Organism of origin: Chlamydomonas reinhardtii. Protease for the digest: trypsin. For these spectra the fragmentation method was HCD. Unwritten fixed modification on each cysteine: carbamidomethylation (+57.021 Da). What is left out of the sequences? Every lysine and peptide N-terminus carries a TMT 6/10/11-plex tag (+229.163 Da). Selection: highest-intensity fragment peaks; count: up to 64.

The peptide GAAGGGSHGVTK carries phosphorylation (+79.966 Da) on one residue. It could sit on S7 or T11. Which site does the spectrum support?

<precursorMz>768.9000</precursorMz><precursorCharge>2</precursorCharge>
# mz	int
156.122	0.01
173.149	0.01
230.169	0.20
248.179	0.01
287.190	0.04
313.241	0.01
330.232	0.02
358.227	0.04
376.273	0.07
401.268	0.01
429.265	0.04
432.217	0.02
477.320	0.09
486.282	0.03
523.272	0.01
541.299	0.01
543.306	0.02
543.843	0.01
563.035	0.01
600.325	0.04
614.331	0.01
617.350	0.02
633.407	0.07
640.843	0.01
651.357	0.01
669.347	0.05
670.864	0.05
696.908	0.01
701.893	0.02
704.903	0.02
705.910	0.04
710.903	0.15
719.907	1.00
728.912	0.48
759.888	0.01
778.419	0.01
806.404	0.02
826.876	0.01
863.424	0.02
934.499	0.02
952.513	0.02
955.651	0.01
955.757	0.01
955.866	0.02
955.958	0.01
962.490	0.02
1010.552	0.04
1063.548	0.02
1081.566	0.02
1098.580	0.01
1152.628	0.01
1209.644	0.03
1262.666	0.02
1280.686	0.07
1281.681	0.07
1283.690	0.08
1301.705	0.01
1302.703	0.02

y2 at 477.320 and y4 at 633.407 can be matched with the modification on S7, but not with it on T11. The modification is placed on S7, which gives GAAGGGS(+79.97)HGVTK.

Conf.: near certain, 99%
Fragment ions: 719.907 parent-H3PO4++, 230.169 cleaved tag, 477.320 y2, 633.407 y4, 376.273 y1, 669.347 b7-H3PO4, 358.227 b2, 429.265 b3, 1010.552 y9-H3PO4, 287.190 b1, 600.325 b6, 486.282 b4, 962.490 b10-H3PO4, 1063.548 b11-H3PO4, 330.232 a2, 543.306 b5, 432.217 b9-H3PO4++, 806.404 b8-H3PO4, 863.424 b9-H3PO4, 1152.628 y11-H3PO4, 759.888 parent-H2O++, 401.268 a3, 541.299 y10-H3PO4++